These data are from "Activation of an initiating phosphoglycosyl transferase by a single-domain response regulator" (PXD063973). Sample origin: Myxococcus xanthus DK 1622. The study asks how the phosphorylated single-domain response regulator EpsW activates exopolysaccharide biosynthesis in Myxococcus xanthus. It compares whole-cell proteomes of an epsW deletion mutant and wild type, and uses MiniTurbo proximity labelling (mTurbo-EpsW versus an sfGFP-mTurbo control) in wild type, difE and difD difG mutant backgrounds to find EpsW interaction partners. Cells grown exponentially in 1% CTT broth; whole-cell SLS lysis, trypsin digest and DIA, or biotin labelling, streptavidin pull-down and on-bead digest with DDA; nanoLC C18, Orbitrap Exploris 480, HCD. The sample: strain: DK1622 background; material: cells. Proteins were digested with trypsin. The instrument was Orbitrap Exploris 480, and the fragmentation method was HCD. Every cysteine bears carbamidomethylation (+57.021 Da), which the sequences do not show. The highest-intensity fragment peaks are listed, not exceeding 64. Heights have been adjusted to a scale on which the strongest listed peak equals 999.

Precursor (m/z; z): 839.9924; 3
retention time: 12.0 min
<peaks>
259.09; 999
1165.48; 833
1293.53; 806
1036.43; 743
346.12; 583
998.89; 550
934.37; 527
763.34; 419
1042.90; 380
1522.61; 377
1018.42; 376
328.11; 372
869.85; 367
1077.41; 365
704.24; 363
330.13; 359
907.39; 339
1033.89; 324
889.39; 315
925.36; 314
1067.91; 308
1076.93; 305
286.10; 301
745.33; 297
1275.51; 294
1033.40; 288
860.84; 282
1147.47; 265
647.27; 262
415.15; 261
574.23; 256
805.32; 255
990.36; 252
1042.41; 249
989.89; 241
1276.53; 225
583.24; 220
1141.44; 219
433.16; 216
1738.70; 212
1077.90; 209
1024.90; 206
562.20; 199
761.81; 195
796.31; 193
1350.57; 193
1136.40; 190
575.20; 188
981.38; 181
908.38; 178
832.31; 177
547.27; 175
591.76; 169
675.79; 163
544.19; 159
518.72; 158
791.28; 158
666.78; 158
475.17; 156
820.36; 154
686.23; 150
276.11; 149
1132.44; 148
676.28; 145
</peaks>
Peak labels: b5 547.27, b7 763.34, b8 820.36, b9 907.39, b10 1036.43, b10 2+ 518.72, b11 1165.48, b11 2+ 583.24, b12 1293.53, b12 2+ 647.27, b13 1350.57, b13 2+ 675.79, b15 1522.61, b15 2+ 761.81, b16 2+ 805.32, b17 1738.70, b17 2+ 869.85, b18 2+ 934.37, b19 2+ 998.89, b20 2+ 1042.41, y3-H2O 330.13, b7-H2O 745.33, b9-H2O 889.39, b10-H2O 1018.42, b11-H2O 1147.47, b11-H2O 2+ 574.23, b12-H2O 1275.51, b12-NH3 1276.53, b13-H2O 2+ 666.78, b16-H2O 2+ 796.31, b17-H2O 2+ 860.84, b18-H2O 2+ 925.36, b19-H2O 2+ 989.89, b19-NH3 2+ 990.36, b20-H2O 2+ 1033.40, b20-NH3 2+ 1033.89, b21-H2O 2+ 1076.93, b21-NH3 2+ 1077.41, b22-H2O 2+ 1141.44, int. EE 259.09, int. SEE-H2O 328.11, int. SEE 346.12, int. EESS 433.16, int. SEEE 475.17
Proposed peptide: EGGFRSEGSEEQGGDSEEESSEEA 0.99
Mods: none | Theoretical neutral mass: 2516.9535 Da | Mass error: +0.7 ppm | Cleavages seen: 14 of 23 | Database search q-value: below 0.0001 | Observed mass: 2516.955 Da